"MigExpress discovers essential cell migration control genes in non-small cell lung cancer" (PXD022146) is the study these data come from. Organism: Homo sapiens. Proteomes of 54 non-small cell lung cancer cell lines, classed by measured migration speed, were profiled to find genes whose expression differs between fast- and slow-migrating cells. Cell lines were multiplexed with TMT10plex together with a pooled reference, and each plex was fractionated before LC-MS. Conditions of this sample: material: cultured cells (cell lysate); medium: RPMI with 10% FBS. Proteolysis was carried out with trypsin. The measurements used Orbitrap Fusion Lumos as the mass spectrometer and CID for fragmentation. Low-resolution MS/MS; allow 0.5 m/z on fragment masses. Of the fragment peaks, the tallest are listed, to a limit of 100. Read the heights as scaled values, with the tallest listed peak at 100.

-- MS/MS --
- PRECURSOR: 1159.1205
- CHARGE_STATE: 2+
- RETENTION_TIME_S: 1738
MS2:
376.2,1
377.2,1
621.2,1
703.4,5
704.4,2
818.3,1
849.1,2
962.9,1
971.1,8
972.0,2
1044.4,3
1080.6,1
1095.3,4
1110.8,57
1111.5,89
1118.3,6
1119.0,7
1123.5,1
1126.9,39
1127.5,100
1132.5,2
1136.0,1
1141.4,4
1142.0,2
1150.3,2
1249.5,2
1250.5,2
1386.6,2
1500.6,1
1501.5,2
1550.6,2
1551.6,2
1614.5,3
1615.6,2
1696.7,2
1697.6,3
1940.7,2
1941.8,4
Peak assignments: 703.4 y4, 818.3 y5 +D, 1249.5 y10, 1696.7 y14, 1940.7 y16 +PF, 971.1 y16(2+), 1614.5 b13, 1941.8 b16 +TLL, 704.4 y4 13C, 1250.5 y10 13C, 1615.6 b13 13C
First choice: (tmt)-M(ox)PFPVNHGASSEDTLLK(tmt) - 90%
PTMs: a TMT 6/10/11-plex tag on the N-terminus, oxidation on M1 and a TMT 6/10/11-plex tag on K17; Molecular formula: C97[13C]8H167N23[15N]2O31S; Theoretical neutral mass: 2316.2190 Da; Precursor mass error: +3.2 ppm; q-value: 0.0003; Observed mass: 2316.226 Da; Stretches of unproven order: P2-F3, P4-H7, G8-E12, T14-L16